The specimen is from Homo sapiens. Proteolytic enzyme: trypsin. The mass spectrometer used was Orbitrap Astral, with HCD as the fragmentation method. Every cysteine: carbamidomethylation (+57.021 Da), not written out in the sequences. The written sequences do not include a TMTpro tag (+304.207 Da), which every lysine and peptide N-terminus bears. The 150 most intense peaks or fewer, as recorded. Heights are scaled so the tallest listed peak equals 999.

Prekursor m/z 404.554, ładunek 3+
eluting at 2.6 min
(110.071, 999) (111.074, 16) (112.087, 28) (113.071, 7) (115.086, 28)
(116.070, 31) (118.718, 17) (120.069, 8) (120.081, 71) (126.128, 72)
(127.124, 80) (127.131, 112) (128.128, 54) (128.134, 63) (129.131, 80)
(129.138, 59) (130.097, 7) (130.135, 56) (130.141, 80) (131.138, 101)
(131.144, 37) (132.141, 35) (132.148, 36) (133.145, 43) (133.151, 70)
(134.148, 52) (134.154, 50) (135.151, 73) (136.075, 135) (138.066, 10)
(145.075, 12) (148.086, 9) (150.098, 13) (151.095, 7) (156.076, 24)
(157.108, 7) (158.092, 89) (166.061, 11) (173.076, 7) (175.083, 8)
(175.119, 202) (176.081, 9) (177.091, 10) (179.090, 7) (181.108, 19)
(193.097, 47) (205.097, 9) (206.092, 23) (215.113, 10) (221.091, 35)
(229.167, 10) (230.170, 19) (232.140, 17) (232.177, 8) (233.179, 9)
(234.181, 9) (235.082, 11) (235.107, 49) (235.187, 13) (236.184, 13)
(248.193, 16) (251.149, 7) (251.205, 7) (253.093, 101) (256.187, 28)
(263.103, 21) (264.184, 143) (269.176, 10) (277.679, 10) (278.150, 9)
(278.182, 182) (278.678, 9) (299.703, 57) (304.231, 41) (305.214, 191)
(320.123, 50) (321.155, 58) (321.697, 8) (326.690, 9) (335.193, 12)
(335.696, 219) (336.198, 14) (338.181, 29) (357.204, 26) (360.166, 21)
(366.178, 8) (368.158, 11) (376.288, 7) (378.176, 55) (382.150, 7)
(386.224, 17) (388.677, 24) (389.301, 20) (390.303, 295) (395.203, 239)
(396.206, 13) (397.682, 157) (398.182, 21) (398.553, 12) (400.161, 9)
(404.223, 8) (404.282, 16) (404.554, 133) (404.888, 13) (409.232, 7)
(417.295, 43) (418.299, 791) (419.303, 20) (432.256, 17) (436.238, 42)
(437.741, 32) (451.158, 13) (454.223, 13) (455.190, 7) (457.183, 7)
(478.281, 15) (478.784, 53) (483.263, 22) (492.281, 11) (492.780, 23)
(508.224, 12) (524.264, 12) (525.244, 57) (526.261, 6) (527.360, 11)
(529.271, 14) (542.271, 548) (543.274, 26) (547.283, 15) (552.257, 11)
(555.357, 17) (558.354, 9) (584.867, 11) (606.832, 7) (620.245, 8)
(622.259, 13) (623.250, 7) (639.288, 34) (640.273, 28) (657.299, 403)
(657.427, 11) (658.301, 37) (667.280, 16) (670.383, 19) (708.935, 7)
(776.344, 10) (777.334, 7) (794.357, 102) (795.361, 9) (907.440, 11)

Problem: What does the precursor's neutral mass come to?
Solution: 1210.640 Da. Working: subtract the proton mass 1.00728 from the m/z, then multiply by 3.

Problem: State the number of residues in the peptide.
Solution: 7 residues long.

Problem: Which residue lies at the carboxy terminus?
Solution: Arginine, written R.

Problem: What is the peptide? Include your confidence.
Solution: LHDFGYR (99%)

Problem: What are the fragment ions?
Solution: 110.071 imm(H), 111.074 imm(H) isotope, 112.087 imm(R-NH3), 120.081 imm(F), 126.128 reporter ion, 127.124 reporter ion, 127.131 reporter ion, 128.128 reporter ion, 128.134 reporter ion, 129.131 reporter ion, 129.138 reporter ion, 130.135 reporter ion, 130.141 reporter ion, 131.138 reporter ion, 131.144 reporter ion, 132.141 reporter ion, 132.148 reporter ion, 133.145 reporter ion, 133.151 reporter ion, 134.148 reporter ion, 134.154 reporter ion, 135.151 reporter ion, 136.075 imm(Y), 157.108 y1-H2O, 158.092 y1-NH3, 175.119 y1, 193.097 internal GY-CO, 205.097 internal FG, 221.091 internal GY, 235.107 internal DF-CO, 253.093 internal HD, 263.103 internal DF, 269.176 b2-H2O++, 278.182 b2++, 305.214 cleaved tag, 320.123 internal DFG, 321.155 y2-NH3, 326.690 b3-H2O++, 335.696 b3++, 336.198 b3++ isotope, 338.181 y2, 368.158 internal FGY, 378.176 y3-NH3, 388.677 y6-H2O++, 390.303 a1, 395.203 y3, 396.206 y3 isotope, 397.682 y6++, 398.182 y6++ isotope, 398.553 p-H2O+++, 400.161 internal HDF, 404.554 p+++, 404.888 p+++ isotope, 409.232 b4++, 418.299 b1, 419.303 b1 isotope, 437.741 b5++, 457.183 internal HDFG, 524.264 y4-H2O, 525.244 y4-NH3, 527.360 a2, 542.271 y4, 543.274 y4 isotope, 555.357 b2, 639.288 y5-H2O, 640.273 y5-NH3, 657.299 y5, 658.301 y5 isotope, 670.383 b3, 776.344 y6-H2O, 777.334 y6-NH3, 794.357 y6, 795.361 y6 isotope

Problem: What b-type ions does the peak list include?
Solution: b1, b2, b3, b4 and b5.

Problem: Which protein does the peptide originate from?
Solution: Nicotinamide phosphoribosyltransferase (NAMPT, P43490), residues 190 to 196.